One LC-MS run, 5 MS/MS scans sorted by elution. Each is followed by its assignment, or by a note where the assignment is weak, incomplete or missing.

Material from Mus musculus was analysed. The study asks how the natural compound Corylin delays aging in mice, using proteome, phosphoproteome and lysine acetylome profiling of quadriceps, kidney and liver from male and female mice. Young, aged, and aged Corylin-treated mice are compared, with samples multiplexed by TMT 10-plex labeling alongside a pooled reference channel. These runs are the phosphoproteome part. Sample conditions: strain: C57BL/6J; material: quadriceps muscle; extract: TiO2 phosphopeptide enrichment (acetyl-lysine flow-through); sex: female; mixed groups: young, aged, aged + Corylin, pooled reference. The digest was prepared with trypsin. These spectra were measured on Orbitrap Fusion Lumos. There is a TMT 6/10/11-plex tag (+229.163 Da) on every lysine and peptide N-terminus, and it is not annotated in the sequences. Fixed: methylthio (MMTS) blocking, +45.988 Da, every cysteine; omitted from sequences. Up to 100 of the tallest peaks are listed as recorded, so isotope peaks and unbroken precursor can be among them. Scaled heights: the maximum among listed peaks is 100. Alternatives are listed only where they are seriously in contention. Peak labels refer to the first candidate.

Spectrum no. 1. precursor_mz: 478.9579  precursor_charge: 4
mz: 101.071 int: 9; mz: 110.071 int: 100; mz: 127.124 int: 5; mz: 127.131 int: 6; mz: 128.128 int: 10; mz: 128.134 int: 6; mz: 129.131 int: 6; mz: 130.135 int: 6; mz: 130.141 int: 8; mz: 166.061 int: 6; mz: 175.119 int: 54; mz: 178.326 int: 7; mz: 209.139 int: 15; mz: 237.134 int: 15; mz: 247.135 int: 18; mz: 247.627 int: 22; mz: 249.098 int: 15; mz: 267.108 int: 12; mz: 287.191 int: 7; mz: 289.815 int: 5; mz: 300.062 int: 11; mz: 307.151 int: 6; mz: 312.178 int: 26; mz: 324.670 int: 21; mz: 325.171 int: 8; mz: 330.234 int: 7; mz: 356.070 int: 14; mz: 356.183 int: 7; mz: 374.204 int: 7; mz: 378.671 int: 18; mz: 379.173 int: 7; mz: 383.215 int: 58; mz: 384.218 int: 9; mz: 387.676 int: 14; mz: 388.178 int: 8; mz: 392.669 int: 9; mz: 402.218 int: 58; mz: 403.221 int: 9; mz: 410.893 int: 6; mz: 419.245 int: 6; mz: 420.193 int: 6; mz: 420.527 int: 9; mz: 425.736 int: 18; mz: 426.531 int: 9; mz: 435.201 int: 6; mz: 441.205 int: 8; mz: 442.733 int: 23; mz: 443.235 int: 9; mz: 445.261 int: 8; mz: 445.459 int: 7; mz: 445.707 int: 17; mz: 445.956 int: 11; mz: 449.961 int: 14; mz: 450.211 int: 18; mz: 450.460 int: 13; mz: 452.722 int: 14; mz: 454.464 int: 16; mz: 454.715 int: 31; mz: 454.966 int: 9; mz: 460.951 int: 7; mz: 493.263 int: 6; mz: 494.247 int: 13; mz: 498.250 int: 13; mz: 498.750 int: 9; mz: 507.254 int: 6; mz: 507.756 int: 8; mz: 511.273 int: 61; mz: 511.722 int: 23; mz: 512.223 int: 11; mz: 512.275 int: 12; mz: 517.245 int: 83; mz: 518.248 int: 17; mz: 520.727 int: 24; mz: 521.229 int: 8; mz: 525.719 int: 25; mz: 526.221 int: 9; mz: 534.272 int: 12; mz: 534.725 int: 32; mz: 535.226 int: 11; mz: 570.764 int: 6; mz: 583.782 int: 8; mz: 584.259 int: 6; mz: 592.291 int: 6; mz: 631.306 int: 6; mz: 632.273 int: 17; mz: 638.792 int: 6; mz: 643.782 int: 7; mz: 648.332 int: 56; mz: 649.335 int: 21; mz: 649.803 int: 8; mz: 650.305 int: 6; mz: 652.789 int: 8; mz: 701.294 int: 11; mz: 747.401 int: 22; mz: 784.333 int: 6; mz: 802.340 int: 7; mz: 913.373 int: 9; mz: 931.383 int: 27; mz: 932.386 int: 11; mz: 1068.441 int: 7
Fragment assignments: 110.07 [immonium H] | 517.25 [b3] | 511.27 [y4] | 402.22 [b2] | 383.22 [y3] | 648.33 [y5] | 175.12 [y1] | 534.73 [b8-H3PO4++] | 454.72 [p-H3PO4++++ M+1] | 931.38 [b7-H3PO4] | 312.18 [y2] | 442.73 [y7++] | 747.40 [y6] | 247.63 [y4-NH3++] | 324.67 [y5++] | 649.34 [y5 M+1] | 518.25 [b3 M+1] | 632.27 [b4] | 454.46 [p-H3PO4++++] | 249.10 [EH-H2O internal] | 237.13 [HV internal] | 209.14 [HV-CO internal] | 494.25 [y4-NH3] | 498.25 [y8-H2O++] | 512.28 [y4 M+1] | 267.11 [EH internal] | 932.39 [b7-H3PO4 M+1] | 701.29 [b5-H3PO4] | 535.23 [b8-H3PO4++ M+1] | 128.13 [tag reporter] | 443.24 [y7++ M+1] | 403.22 [b2 M+1] | 101.07 [immonium Q] | 498.75 [y8-H2O++ M+1] | 384.22 [y3 M+1] | 454.97 [p-H3PO4++++ M+2] | 130.14 [tag reporter] | 652.79 [b10-H3PO4++] | 325.17 [y5++ M+1] | 649.80 [y11-H3PO4++] | 287.19 [b1] | 802.34 [b6-H3PO4] | 1068.44 [b8-H3PO4] | 374.20 [y6++] | 631.31 [y5-NH3] | 127.13 [tag reporter] | 584.26 [b9-H3PO4++] | 129.13 [tag reporter] | 507.25 [y8++] | 493.26 [y4-H2O] | 650.31 [y11-H3PO4++ M+1] | 592.29 [y10-H3PO4++] | 128.13 [tag reporter] | 130.14 [tag reporter] | 127.12 [tag reporter]
Proposed sequence: GDDDS[Phospho]TEHVHQAHR
How sure: 70%
Lower-ranked matches: GDDDST[Phospho]EHVHQAHR [25%]
Same sequence; the site is what is uncertain.
Source protein: Histidine-rich calcium-binding protein (Hrc, Q9WVE4)
Neutral mass: 1911.802 Da

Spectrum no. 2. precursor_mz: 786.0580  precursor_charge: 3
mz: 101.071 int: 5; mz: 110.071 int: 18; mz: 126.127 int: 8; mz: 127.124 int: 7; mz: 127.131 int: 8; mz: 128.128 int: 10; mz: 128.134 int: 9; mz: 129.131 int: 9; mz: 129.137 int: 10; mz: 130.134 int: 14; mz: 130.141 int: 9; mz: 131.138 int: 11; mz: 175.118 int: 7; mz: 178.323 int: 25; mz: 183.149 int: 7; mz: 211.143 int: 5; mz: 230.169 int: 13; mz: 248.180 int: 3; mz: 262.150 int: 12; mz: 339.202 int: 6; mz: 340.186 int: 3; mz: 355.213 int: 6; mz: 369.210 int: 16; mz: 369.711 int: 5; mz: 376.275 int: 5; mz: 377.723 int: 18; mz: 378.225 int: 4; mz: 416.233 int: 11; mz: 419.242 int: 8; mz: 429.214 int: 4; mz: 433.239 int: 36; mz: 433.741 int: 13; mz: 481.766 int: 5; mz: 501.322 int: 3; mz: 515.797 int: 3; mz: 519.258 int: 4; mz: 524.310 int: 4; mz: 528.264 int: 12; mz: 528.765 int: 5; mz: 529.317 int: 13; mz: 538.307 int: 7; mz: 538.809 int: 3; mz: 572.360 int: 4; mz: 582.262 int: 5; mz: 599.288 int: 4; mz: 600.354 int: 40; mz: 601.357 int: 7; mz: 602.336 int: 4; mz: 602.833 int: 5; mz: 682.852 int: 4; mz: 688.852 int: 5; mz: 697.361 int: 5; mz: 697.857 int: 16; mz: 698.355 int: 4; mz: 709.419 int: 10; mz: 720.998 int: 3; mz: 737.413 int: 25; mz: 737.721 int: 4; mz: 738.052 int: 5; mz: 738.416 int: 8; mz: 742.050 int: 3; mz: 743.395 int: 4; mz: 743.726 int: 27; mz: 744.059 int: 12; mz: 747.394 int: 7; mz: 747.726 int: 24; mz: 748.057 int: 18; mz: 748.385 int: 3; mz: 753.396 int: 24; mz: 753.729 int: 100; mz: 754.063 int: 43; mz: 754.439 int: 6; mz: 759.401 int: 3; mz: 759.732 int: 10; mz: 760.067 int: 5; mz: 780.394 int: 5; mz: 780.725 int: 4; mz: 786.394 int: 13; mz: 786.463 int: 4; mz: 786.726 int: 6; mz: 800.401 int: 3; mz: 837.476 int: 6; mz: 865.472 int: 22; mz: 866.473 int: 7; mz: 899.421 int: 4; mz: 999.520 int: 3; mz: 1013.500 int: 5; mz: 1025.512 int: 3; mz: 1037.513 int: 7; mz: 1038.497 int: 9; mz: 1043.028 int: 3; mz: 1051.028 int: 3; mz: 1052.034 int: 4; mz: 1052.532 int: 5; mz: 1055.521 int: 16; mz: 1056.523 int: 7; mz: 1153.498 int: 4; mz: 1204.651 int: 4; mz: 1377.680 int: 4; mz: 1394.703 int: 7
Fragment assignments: 600.35 [b4] | 433.24 [b6++] | 737.41 [b5] | 753.40 [p-H3PO4+++] | 865.47 [b6] | 110.07 [immonium H] | 369.21 [b5++] | 1055.52 [y10-H3PO4] | 130.13 [tag reporter] | 529.32 [b3] | 433.74 [b6++ M+1] | 230.17 [whole tag] | 528.26 [y10-H3PO4++] | 262.15 [y2] | 416.23 [b2] | 131.14 [tag reporter] | 129.14 [tag reporter] | 709.42 [a5] | 128.13 [tag reporter] | 130.14 [tag reporter] | 128.13 [tag reporter] | 129.13 [tag reporter] | 127.13 [tag reporter] | 126.13 [tag reporter] | 738.42 [b5 M+1] | 866.47 [b6 M+1] | 538.31 [b8++] | 127.12 [tag reporter] | 601.36 [b4 M+1] | 1056.52 [y10-H3PO4 M+1] | 183.15 [PL-CO internal] | 175.12 [y1] | 339.20 [QPL internal] | 837.48 [a6] | 697.36 [y13-H3PO4++] | 602.83 [b9++ M+1] | 369.71 [b5++ M+1] | 528.77 [y10-H3PO4++ M+1] | 481.77 [b7++] | 211.14 [PL internal] | 101.07 [immonium Q] | 429.21 [y8-H3PO4++] | 572.36 [a4] | 602.34 [b9++] | 1153.50 [y10] | 501.32 [a3] | 538.81 [b8++ M+1] | 800.40 [y7-H3PO4]
Proposed sequence: GEIAHQPLQPTGPSS[Phospho]RESR
How sure: 75%
Lower-ranked matches: GEIAHQPLQPTGPS[Phospho]SRESR [20%]
Same sequence; the site is what is uncertain.
Source protein: Histidine-rich calcium-binding protein (Hrc, Q9WVE4)
Neutral mass: 2355.152 Da

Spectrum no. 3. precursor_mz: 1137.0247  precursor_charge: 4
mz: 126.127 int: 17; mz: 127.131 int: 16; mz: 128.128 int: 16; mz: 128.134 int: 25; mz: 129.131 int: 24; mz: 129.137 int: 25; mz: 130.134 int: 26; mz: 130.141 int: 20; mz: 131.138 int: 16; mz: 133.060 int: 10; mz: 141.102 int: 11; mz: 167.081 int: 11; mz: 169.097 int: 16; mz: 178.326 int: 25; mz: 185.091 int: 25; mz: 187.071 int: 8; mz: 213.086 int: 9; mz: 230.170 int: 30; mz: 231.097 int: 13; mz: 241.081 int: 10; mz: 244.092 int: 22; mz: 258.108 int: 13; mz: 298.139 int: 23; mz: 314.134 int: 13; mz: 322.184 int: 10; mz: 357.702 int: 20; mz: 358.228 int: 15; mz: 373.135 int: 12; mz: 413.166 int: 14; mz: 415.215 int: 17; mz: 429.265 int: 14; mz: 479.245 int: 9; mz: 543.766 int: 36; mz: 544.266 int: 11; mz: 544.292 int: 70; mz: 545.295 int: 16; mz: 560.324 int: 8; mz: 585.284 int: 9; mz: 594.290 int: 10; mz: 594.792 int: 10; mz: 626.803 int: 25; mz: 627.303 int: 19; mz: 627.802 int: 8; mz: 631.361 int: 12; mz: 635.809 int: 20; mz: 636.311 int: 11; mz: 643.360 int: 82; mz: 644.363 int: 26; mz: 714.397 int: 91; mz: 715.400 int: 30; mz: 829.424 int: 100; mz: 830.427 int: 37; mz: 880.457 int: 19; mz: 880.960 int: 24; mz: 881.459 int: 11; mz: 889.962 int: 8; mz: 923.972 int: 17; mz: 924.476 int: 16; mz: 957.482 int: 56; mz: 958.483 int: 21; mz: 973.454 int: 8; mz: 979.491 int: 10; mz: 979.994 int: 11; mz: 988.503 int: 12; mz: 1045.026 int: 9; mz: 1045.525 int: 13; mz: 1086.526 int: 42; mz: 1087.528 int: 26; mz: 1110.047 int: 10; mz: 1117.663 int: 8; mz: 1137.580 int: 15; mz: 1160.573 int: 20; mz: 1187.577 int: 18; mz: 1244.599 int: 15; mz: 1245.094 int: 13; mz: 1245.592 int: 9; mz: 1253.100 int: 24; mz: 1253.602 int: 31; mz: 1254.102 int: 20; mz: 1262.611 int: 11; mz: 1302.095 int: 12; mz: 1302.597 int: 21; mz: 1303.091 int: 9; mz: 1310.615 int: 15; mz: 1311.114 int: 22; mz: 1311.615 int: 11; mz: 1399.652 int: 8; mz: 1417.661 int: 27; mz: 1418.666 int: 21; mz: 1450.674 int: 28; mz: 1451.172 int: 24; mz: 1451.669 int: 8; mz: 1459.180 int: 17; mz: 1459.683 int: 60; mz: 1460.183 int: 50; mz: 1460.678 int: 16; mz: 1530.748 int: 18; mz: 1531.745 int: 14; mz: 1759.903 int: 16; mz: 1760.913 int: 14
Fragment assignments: 829.42 [b6] | 714.40 [b5] | 643.36 [b4] | 544.29 [b3] | 957.48 [b7] | 1086.53 [b8] | 830.43 [b6 M+1] | 1253.60 [y19-H3PO4++ M+1] | 230.17 [whole tag] | 715.40 [b5 M+1] | 1417.66 [b11] | 644.36 [b4 M+1] | 1087.53 [b8 M+1] | 130.13 [tag reporter] | 128.13 [tag reporter] | 185.09 [SP internal] | 129.14 [tag reporter] | 129.13 [tag reporter] | 880.96 [y12-H3PO4++ M+1] | 1253.10 [y19-H3PO4++] | 298.14 [PAE internal] | 244.09 [DQ internal] | 1418.67 [b11 M+1] | 958.48 [b7 M+1] | 1302.60 [y19++ M+1] | 130.14 [tag reporter] | 1254.10 [y19-H3PO4++ M+2] | 880.46 [y12-H3PO4++] | 1187.58 [b9] | 1530.75 [b12] | 923.97 [y13-H3PO4++] | 126.13 [tag reporter] | 545.30 [b3 M+1] | 128.13 [tag reporter] | 924.48 [y13-H3PO4++ M+1] | 169.10 [PA internal] | 131.14 [tag reporter] | 127.13 [tag reporter] | 1759.90 [y12-H3PO4] | 358.23 [b1] | 1531.75 [b12 M+1] | 429.27 [b2] | 1760.91 [y12-H3PO4 M+1] | 258.11 [QQ[Deamidated] internal] | 231.10 [Q[Deamidated]T internal] | 1045.53 [y15-H3PO4++ M+1] | 631.36 [y4-H3PO4] | 1302.10 [y19++] | 373.14 [DQQ[Deamidated] internal] | 881.46 [y12-H3PO4++ M+2] | 167.08 [SP-H2O internal] | 141.10 [PA-CO internal] | 1303.09 [y19++ M+2] | 1045.03 [y15-H3PO4++] | 213.09 [Q[Deamidated]T-H2O internal] | 187.07 [AD internal] | 560.32 [y3-H3PO4] | 1117.66 [y6-H3PO4] | 1399.65 [b11-H2O]
Proposed sequence: QADVADQQ[Deamidated]TTELPAENGETENQSPASEEEKEAKS[Phospho]D with an M+1 precursor
How sure: 90%
PTMs: deamidation on Q8 and phosphorylation on S34
Source protein: Non-histone chromosomal protein HMG-14 (Hmgn1, P18608)
Neutral mass: 4544.070 Da (M+1 peak)

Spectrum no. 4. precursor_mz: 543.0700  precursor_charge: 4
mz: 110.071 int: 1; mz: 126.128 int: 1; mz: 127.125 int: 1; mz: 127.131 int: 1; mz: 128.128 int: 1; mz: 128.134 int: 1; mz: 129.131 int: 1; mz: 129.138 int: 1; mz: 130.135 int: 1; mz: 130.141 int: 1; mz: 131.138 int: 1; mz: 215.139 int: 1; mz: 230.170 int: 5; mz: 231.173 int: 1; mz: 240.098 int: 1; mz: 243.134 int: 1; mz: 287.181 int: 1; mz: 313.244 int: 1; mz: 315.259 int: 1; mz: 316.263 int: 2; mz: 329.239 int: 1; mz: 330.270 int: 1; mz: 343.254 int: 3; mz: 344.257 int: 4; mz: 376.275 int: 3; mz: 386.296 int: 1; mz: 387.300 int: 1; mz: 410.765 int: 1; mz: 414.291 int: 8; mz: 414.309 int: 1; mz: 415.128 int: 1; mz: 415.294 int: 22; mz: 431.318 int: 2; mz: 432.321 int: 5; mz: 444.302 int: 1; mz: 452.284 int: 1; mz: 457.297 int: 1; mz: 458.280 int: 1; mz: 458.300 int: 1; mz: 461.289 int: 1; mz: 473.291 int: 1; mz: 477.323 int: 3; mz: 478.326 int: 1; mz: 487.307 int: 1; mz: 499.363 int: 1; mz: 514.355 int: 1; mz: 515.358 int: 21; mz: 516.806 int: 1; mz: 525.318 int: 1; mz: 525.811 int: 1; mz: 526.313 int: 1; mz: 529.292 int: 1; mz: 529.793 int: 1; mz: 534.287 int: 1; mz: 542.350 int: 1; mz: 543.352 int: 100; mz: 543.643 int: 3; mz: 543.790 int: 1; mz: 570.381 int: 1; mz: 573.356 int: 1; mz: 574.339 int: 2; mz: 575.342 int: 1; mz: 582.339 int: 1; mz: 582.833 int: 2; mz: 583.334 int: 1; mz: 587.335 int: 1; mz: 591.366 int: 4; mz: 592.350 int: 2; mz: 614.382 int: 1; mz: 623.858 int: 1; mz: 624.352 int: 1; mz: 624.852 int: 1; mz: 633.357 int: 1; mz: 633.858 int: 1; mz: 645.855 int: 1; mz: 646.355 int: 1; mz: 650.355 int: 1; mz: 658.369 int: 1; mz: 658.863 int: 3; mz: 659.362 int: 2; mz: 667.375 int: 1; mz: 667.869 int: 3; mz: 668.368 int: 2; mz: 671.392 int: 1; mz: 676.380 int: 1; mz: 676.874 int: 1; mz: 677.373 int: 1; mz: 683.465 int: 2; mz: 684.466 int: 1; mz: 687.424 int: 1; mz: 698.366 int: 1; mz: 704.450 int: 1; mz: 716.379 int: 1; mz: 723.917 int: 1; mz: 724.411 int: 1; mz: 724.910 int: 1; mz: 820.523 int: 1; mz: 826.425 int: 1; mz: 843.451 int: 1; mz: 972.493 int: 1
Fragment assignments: 230.17 [whole tag] | 591.37 [y3] | 667.87 [b10-H2O++] | 376.28 [y1] | 477.32 [y2] | 668.37 [b10-H2O++ M+1] | 574.34 [y3-NH3] | 582.83 [b8++] | 683.47 [b4] | 130.14 [tag reporter] | 128.13 [tag reporter] | 624.35 [b9-H2O++] | 131.14 [tag reporter] | 129.13 [tag reporter] | 724.41 [b11-H2O++] | 633.36 [b9++] | 624.85 [b9-H2O++ M+1] | 129.14 [tag reporter] | 676.87 [b10++] | 231.17 [whole tag M+1] | 127.13 [tag reporter] | 573.36 [y3-H2O] | 128.13 [tag reporter] | 583.33 [b8++ M+1] | 570.38 [b3] | 126.13 [tag reporter] | 127.13 [tag reporter] | 130.14 [tag reporter] | 724.91 [b11-H2O++ M+1] | 677.37 [b10++ M+1] | 633.86 [b9++ M+1] | 457.30 [b2] | 820.52 [b5] | 461.29 [b6++] | 687.42 [y4-NH3] | 110.07 [immonium H] | 410.77 [b5++] | 329.24 [b1] | 525.32 [b7++] | 478.33 [y2 M+1] | 684.47 [b4 M+1] | 704.45 [y4] | 575.34 [y3-NH3 M+1] | 287.18 [y3-H2O++] | 452.28 [b6-H2O++] | 516.81 [b7-NH3++]
Proposed sequence: VQLLHTQN[Deamidated]TSLINTK
How sure: 50%
Lower-ranked matches: VQLLHTQ[Deamidated]NTSLINTK [45%]
Same sequence; the site is what is uncertain.
Neutral mass: 2168.251 Da

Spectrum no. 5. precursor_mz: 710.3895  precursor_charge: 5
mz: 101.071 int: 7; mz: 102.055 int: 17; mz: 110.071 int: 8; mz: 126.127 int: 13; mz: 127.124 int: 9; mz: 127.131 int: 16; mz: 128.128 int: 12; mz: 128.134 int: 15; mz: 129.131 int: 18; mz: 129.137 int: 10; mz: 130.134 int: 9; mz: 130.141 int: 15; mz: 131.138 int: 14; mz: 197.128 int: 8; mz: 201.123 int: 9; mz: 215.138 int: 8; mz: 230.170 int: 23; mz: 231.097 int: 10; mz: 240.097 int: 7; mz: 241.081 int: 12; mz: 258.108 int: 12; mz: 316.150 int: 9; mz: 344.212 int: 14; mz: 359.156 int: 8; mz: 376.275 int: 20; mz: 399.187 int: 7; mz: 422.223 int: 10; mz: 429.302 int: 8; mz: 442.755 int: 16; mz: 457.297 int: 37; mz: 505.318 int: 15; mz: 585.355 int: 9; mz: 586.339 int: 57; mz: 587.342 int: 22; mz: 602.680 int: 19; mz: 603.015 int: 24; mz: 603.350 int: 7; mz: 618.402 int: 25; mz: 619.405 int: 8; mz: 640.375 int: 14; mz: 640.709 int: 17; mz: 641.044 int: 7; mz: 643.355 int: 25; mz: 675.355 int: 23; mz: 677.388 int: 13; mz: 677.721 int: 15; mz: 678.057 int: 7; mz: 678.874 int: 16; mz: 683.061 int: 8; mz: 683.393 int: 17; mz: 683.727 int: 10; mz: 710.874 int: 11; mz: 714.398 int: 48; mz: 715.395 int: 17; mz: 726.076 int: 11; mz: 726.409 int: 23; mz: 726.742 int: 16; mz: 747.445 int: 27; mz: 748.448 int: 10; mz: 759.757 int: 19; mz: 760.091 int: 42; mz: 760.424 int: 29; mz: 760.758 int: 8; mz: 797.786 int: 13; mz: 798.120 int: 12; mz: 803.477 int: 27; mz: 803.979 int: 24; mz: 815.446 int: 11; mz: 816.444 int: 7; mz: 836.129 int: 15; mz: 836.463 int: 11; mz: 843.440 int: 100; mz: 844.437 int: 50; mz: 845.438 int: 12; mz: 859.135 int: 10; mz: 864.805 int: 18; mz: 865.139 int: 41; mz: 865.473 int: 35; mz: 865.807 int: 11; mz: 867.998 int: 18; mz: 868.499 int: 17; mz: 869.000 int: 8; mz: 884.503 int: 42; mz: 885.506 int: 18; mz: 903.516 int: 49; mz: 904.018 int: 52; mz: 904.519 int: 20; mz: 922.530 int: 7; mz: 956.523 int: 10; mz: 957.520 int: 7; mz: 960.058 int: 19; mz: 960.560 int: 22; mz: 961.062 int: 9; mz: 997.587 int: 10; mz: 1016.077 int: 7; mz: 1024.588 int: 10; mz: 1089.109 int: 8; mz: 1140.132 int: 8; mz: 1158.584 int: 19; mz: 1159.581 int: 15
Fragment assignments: 843.44 [b5] | 586.34 [b3] | 904.02 [y12++ M+1] | 844.44 [b5 M+1] | 903.52 [y12++] | 714.40 [b4] | 884.50 [y5] | 760.09 [y16+++ M+1] | 865.14 [y19+++ M+1] | 457.30 [b2] | 865.47 [y19+++ M+2] | 760.42 [y16+++ M+2] | 803.48 [y10++] | 747.45 [y4] | 618.40 [y3] | 803.98 [y10++ M+1] | 603.02 [y12+++ M+1] | 726.41 [y15+++ M+1] | 230.17 [whole tag] | 587.34 [b3 M+1] | 960.56 [y13++ M+1] | 376.28 [y1] | 904.52 [y12++ M+2] | 759.76 [y16+++] | 960.06 [y13++] | 602.68 [y12+++] | 1158.58 [b8] | 885.51 [y5 M+1] | 864.81 [y19+++] | 129.13 [tag reporter] | 868.00 [y11++] | 102.06 [immonium E] | 683.39 [y14+++ M+1] | 640.71 [y13+++ M+1] | 868.50 [y11++ M+1] | 715.40 [b4 M+1] | 442.76 [y5++] | 127.13 [tag reporter] | 726.74 [y15+++ M+2] | 130.14 [tag reporter] | 505.32 [y2] | 128.13 [tag reporter] | 1159.58 [b8 M+1] | 640.38 [y13+++] | 131.14 [tag reporter] | 344.21 [b1] | 126.13 [tag reporter] | 258.11 [Q[Deamidated]Q internal] | 128.13 [tag reporter] | 845.44 [b5 M+2] | 726.08 [y15+++] | 815.45 [a5] | 865.81 [y19+++ M+3] | 129.14 [tag reporter] | 683.73 [y14+++ M+2] | 997.59 [y6] | 956.52 [b6] | 748.45 [y4 M+1] | 231.10 [TE internal] | 127.12 [tag reporter] | 316.15 [ISD internal] | 130.13 [tag reporter] | 961.06 [y13++ M+2] | 201.12 [IS internal] | 683.06 [y14+++] | 429.30 [a2] | 760.76 [y16+++ M+3] | 215.14 [LT internal] | 359.16 [TEQ internal] | 869.00 [y11++ M+2] | 110.07 [immonium H] | 197.13 [LT-H2O internal] | 619.41 [y3 M+1] | 816.44 [a5 M+1] | 101.07 [immonium Q] | 641.04 [y13+++ M+2] | 603.35 [y12+++ M+2] | 957.52 [b6 M+1]
Proposed sequence: NLQ[Deamidated]QEISDLTEQIAEGGKHIHELEK
How sure: 90%
Lower-ranked matches: N[Deamidated]LQQEISDLTEQIAEGGKHIHELEK [5%]
Same sequence; the site is what is uncertain.
PTMs: deamidation on Q3
Neutral mass: 3546.911 Da